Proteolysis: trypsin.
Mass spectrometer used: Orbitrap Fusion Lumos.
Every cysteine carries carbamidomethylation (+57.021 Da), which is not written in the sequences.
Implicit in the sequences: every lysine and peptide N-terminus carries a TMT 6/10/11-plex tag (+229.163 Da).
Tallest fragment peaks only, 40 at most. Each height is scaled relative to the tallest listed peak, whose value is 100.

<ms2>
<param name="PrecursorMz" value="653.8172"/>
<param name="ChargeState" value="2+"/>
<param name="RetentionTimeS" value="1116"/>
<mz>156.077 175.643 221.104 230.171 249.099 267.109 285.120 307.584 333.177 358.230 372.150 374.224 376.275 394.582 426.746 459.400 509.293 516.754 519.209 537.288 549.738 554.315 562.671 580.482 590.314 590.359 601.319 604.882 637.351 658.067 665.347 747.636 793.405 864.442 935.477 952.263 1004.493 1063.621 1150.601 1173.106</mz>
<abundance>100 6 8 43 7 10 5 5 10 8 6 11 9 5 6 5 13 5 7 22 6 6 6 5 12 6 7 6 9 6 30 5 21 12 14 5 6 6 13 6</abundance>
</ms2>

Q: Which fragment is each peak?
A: {"156.077": "y1", "285.120": "y2", "372.150": "y3", "374.224": "b2", "537.288": "b3", "665.347": "b4", "793.405": "b5", "864.442": "b6", "935.477": "b7", "267.109": "y2-H2O", "1004.493": "b8-H2O", "509.293": "a3", "637.351": "a4", "230.171": "cleaved tag"}

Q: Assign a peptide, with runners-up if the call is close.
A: {"SGYQQAASEH": 0.99}

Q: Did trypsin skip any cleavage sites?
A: Zero missed sites.

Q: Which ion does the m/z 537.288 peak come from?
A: m/z 537.288 = b3; the first 3 residues (SGY), charge 1+.